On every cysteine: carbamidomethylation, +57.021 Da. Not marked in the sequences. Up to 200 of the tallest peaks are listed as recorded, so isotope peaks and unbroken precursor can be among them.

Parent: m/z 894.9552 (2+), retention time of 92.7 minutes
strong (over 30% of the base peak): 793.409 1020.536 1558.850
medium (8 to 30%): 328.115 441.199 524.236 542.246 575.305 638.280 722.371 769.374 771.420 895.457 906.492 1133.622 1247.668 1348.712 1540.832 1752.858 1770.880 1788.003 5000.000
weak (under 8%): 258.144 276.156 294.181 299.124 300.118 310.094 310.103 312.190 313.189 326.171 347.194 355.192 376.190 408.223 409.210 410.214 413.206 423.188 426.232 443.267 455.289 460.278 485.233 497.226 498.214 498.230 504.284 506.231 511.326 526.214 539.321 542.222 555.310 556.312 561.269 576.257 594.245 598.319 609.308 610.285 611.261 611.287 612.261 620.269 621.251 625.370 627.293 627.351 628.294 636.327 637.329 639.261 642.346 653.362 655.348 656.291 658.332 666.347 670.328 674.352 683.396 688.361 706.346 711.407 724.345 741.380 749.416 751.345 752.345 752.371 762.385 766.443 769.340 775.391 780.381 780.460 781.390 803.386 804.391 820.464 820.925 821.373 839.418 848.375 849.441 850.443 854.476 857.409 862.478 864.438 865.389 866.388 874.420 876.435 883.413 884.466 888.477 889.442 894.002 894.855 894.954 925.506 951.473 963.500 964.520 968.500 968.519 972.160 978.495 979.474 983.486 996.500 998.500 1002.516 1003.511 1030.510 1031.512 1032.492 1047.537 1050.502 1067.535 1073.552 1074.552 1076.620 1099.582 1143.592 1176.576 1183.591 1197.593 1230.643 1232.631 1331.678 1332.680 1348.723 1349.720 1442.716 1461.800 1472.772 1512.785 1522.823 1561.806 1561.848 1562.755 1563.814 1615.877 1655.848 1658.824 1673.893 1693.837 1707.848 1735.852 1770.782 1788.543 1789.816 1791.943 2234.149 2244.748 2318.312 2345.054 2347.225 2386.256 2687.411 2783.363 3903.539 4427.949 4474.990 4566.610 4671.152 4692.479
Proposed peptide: DDPLTNLNLAFDIAEK (confidence 99%)
Molecular formula: C79H125N19O28 | Calculated mass: 1787.8941 Da | Intensity explained: 66% | Bond coverage: 14 of 15 | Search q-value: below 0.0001 | Observed mass: 1787.896 Da
Ions assigned:
1558.850  y14
1020.536  y9
793.409  y7
1540.832  y14-H2O
328.115  b3
769.374  b7
722.371  y6
1247.668  y11
542.246  b5
1348.712  y12
906.492  y8
1133.622  y10
575.305  y5
441.199  b4
771.420  y14-NH3(2+)
524.236  b5-H2O
638.280  b6-H2O
895.457  precursor(2+) M+1
656.291  b6
347.194  y3
996.500  b9
460.278  y4
413.206  a4
894.954  precursor(2+)
653.362  int. PLTNLN
1067.535  b10
883.413  b8
1461.800  y13
539.321  int. PLTNL
979.474  b9-NH3
1050.502  b10-NH3
1673.893  y15
312.190  int. PLT
423.188  b4-H2O
294.181  int. PLT-H2O
426.232  int. PLTN
741.380  a7
1442.716  b13
276.156  y2
666.347  y12-NH3(2+)
639.261  b6-NH3
1002.516  y9-H2O
1349.720  y12 M+1
1003.511  y9-H2O M+1
376.190  int. FDI
300.118  a3
1331.678  y12-NH3
258.144  y2-H2O
628.294  a6
326.171  int. DPL
310.103  b3-H2O
775.391  y7-H2O
1230.643  y11-NH3
968.500  a9
888.477  y8-H2O
978.495  b9-H2O
1197.593  b11-NH3
1332.680  y12-NH3 M+1

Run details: Taxon: Adineta vaga. Experimental condition: material: whole animal soluble protein extract. The peptides come from proteins digested with trypsin. Acquisition was done on timsTOF Pro.